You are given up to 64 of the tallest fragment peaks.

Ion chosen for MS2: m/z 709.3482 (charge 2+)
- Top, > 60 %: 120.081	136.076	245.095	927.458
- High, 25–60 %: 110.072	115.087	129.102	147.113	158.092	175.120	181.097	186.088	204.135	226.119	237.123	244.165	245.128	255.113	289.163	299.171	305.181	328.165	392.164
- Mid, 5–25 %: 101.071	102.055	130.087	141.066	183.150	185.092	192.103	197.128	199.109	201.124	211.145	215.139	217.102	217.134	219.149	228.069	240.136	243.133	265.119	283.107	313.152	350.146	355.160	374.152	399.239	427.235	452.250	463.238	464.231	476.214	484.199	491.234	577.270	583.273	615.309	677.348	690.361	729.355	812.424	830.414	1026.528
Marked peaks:
y8: 927.458
imm Y: 136.076
imm F: 120.081
b2: 245.095
b3: 392.164
b2-CH4SO: 181.097
y1: 147.113
y1-H2O: 129.102
b3-CH4SO: 328.165
y3: 305.181
y2: 204.135
int PTNY: 476.214
int PTN: 313.152
y4: 452.250
precursor-CH4SO++: 677.348
y1-NH3: 130.087
y9: 1026.528
b4: 491.234
y8++: 464.231
b3-H2O: 374.152
y7: 830.414
b4-CH4SO: 427.235
a4: 463.238
a2: 217.102
y6: 729.355
y5: 615.309
Peptide matches: {"M[Oxidation]PFVPTNYFTGK": 0.99}
Chemical formula: C67H96N14O18S; Explained intensity: 49%; Bond coverage: 10 of 11; Precursor neutral mass: 1416.682 Da; Stretches of unproven order: M1-P2

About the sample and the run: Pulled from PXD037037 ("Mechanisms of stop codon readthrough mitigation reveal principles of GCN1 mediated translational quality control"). Organisms in this study: Caenorhabditis elegans and Homo sapiens. Digestion enzyme: trypsin. Tandem mass spectra were obtained on Q Exactive HF by means of HCD fragmentation.